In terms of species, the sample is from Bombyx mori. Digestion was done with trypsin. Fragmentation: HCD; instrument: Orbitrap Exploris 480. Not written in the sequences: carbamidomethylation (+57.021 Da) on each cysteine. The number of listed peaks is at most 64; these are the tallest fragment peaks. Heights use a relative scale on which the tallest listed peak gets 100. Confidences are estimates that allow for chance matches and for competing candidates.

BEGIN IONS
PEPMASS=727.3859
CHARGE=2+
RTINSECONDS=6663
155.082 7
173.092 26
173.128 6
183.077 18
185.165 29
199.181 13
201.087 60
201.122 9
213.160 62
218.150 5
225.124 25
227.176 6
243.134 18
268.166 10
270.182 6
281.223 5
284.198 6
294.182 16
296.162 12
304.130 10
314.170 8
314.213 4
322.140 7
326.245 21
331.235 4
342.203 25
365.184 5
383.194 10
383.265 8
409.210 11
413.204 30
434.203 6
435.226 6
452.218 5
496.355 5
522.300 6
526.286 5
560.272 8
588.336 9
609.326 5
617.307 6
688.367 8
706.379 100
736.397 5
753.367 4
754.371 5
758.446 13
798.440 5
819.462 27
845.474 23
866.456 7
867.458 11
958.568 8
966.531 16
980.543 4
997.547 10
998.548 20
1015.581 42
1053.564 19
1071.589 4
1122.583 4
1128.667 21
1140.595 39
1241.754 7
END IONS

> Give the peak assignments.
173.092 a2; 173.128 int IS-CO; 183.077 b2-H2O; 201.087 b2; 201.122 int IS; 294.182 y2; 296.162 b3-H2O; 304.130 int SSF-H2O; 314.170 b3; 322.140 int SSF; 383.194 b4-H2O; 409.210 y3; 413.204 int PSLN[Deamidated]; 435.226 int ISSF; 560.272 int PSLN[Deamidated]F; 609.326 y5; 688.367 y6-H2O; 706.379 y6; 819.462 y7; 966.531 y8; 1053.564 y9; 1122.583 y10-H2O; 1140.595 y10

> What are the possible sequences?
EAISSFLPSLN[Deamidated]FK, probability 99%

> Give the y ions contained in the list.
y2, y3, y5, y6, y7, y8, y9 and y10.